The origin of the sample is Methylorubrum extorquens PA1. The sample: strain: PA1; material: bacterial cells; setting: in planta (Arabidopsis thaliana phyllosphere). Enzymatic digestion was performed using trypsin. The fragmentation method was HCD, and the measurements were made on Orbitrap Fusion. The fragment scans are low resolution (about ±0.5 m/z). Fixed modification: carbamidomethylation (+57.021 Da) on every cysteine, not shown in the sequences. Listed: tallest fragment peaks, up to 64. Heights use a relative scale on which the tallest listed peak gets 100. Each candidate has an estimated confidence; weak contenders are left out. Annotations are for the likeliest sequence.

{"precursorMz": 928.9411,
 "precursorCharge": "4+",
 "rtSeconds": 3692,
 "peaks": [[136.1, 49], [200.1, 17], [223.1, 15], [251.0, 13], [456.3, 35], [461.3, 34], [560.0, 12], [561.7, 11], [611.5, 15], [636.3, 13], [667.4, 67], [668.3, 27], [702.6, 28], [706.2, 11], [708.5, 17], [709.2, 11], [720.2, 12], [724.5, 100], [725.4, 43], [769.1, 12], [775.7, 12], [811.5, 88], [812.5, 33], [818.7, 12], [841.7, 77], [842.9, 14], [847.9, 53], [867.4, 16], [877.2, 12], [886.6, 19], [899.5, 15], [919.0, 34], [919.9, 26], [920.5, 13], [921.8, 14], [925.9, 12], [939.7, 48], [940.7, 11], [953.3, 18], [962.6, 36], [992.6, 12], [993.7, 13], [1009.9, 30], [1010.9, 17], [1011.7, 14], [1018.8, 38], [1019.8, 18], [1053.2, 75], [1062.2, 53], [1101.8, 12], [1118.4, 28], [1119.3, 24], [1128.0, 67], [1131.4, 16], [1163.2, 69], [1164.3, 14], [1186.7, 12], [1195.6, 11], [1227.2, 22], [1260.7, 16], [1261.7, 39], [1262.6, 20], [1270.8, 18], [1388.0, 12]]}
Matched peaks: {"y7": 724.5, "y8": 811.5, "b18-H2O^2+": 1053.2, "b20^2+": 1163.2, "b19^2+": 1128.0, "y6": 667.4, "b18^2+": 1062.2, "immonium Y": 136.1, "y9 or y18^2+": 939.7, "y7 iso1": 725.4, "b22-H2O^2+": 1261.7, "b17^2+": 1018.8, "y4": 456.3, "y8 iso1": 812.5, "y6 iso1": 668.3, "b21^2+": 1227.2, "b22^2+": 1270.8, "b18^3+": 708.5, "y12": 1260.7, "b10^2+": 611.5, "b24^2+": 1388.0, "b21^3+": 818.7, "y10-H2O or y27^3+": 992.6}
Call: FDRVYGQQQVM(+15.99)AHQMSISMAQSYAQSGPNPALR
Est. probability: 55%
Competing matches: FDRVYGQQQVMAHQM(+15.99)SISMAQSYAQSGPNPALR, 40%
Protein: DUF305 domain-containing protein (BK022_10350, A0A1S1P4X6) | Residues: 180-212 | Taxon: Methylorubrum extorquens | Measured neutral mass: 3711.735 Da